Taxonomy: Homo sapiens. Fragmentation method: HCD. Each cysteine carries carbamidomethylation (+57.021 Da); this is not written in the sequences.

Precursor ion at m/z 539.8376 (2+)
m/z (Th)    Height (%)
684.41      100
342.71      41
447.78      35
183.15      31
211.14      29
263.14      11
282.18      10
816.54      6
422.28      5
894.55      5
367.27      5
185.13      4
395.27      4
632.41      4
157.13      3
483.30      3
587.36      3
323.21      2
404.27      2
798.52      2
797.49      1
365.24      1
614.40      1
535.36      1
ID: LAPIPPKVPF 99%
Chemical formula: C55H87N11O11
Monoisotopic mass: 1077.6587 Da
Explained intensity: 98%
Protein: Rho GTPase-activating protein 44 (ARHGAP44, Q17R89)
Residues whose order the peaks leave open: P6-V8, P9-F10
Annotated peaks:
ion	m/z
a2	157.13
internal PI-CO	183.15
b2	185.13
internal PI	211.14
y2	263.14
b3	282.18
internal PPK	323.21
y6++	342.71
a4	367.27
b4	395.27
internal PPKV	422.28
y8++	447.78
y9++	483.30
y5	587.36
internal PIPPKV	632.41
y6	684.41
y7	797.49
b8-H2O	798.52
b8	816.54
y8	894.55